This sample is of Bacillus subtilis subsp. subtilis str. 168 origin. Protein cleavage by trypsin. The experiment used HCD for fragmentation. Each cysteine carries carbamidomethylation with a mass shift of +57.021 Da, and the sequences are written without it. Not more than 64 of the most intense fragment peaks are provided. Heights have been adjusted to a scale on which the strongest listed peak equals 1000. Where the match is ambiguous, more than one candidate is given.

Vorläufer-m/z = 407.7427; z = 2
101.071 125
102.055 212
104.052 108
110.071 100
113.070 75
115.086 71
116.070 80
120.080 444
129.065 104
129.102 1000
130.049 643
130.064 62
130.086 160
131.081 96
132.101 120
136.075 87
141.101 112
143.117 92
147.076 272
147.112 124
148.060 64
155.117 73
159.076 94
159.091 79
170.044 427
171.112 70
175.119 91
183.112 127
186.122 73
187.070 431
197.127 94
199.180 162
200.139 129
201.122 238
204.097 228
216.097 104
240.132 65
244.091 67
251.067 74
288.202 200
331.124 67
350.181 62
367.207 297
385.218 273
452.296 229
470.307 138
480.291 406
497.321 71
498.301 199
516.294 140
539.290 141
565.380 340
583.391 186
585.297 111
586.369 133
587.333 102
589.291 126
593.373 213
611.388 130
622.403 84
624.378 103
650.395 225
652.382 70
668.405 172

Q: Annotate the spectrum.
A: 101.071 -> immonium Q; 102.055 -> a1; 129.065 -> y1-18; 130.049 -> y1-17; 147.076 -> y1; 187.070 -> y2-17; 201.122 -> a2; 204.097 -> y2; 367.207 -> b3-18; 385.218 -> b3; 470.307 -> a4; 480.291 -> b4-18; 498.301 -> b4; 583.391 -> a5; 586.369 -> y5; 593.373 -> b5-18; 611.388 -> b5; 650.395 -> b6-18; 668.405 -> b6

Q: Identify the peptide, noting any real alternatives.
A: EVRLIGQ (0.95)

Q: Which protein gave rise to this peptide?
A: Translation initiation factor IF-3 (infC, P55872), residues 16 to 22.

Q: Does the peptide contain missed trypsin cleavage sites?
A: Cleavage was missed after R3, for a total of 1.

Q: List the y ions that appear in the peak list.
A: y1, y2 and y5.

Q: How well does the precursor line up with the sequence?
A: 0.0 ppm, based on a calculated m/z of 407.7427.